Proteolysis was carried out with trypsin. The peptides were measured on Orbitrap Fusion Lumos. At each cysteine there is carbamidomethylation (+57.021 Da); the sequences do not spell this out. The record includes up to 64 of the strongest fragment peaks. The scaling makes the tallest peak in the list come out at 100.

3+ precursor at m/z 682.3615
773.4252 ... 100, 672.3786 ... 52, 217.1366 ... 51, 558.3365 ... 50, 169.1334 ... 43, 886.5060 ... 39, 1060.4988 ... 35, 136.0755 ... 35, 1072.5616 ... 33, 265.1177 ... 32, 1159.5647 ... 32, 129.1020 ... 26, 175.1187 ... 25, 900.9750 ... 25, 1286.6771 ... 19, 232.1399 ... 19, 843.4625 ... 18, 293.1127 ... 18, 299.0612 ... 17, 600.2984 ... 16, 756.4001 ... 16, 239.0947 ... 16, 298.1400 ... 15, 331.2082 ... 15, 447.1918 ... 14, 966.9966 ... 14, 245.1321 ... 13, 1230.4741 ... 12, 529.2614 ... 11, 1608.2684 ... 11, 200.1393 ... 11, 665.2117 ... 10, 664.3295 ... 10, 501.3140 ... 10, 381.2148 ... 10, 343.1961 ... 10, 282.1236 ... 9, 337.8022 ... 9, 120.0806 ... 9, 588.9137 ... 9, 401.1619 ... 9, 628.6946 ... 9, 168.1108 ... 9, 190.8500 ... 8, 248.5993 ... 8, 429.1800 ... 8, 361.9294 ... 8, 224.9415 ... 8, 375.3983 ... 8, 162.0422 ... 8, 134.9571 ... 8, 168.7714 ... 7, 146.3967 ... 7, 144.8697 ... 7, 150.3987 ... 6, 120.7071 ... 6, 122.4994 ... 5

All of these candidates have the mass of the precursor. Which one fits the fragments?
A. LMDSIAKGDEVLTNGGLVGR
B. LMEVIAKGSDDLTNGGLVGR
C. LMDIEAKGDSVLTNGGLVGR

LMDSIAKGDEVLTNGGLVGR, choice A. Tally of matched b and y ions: 15 for A, 11 for B and 13 for C.

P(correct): 99%
Ions assigned:
y8	773.43
y7	672.38
a2	217.14
y6	558.34
y9	886.51
b10	1060.50
b11	1159.56
y1	175.12
y18++	900.98
y13	1286.68
y2	232.14
y17++	843.46
y8-NH3	756.40
y3	331.21
b4	447.19
b2	245.13
AK internal	200.14
y5	501.31
b4-H2O	429.18